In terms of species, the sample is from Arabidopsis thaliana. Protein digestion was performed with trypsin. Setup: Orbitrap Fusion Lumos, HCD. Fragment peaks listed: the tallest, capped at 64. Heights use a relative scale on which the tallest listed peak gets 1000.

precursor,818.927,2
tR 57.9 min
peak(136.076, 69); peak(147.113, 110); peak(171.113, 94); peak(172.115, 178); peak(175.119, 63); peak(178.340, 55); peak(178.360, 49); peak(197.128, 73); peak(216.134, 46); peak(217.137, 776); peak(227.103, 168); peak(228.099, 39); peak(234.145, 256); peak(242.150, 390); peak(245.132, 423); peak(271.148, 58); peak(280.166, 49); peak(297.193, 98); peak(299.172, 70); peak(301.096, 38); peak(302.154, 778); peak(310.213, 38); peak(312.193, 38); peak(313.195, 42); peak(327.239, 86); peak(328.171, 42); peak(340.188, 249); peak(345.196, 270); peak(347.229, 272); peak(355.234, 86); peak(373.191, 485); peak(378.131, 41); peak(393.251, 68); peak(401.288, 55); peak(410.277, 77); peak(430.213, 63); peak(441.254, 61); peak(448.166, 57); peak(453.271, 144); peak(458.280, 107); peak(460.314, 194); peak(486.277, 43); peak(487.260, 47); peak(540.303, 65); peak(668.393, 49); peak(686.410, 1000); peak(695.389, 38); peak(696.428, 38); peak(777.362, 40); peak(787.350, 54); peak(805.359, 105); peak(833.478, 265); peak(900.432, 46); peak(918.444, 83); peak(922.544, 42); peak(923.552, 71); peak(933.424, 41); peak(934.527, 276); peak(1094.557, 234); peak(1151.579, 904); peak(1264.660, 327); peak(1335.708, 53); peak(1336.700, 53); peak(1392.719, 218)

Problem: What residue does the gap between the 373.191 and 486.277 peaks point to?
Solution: gap=113.086; residue=leucine or isoleucine (L/I); residue mass=113.084

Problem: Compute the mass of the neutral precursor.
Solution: That works out to 1635.839 Da: (m/z − 1.00728) × 2.

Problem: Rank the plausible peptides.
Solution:
#1 MLGALGC(cam)TFPEILSK | very strong, 99%

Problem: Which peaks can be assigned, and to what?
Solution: 686.410 y6+, 1151.579 y10+, 302.154 b3+, 217.137 a2+, 373.191 b4+, 245.132 b2+, 242.150 int(LGA), 1264.660 y11+, 934.527 y8+, 347.229 y3+, 345.196 a4+, 833.478 y7+, 234.145 y2+, 340.188 int(PEI), 1094.557 y9+, 1392.719 y13+, 460.314 y4+, 227.103 int(PE), 453.271 int(PEIL), 147.113 y1+, 458.280 a5+, 171.113 int(LG), 355.234 int(LGAL), 299.172 int(GALG), 540.303 int(PEILS), 1335.708 y12+, 668.393 y6-H2O+, 216.134 y2-H2O+, 486.277 b5+, 933.424 b9-H2O+

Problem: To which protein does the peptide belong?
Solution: Chlorophyll a-b binding protein 2.4, chloroplastic (LHCB2.4, Q9XF87), residues 107 to 121 (not unique: other genes encoding it, 8).

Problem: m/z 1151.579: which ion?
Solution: What appears at m/z 1151.579 is y10+, namely the last 10 residues (GCTFPEILSK), charge 1+.

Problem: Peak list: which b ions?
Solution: b2, b3, b4 and b5.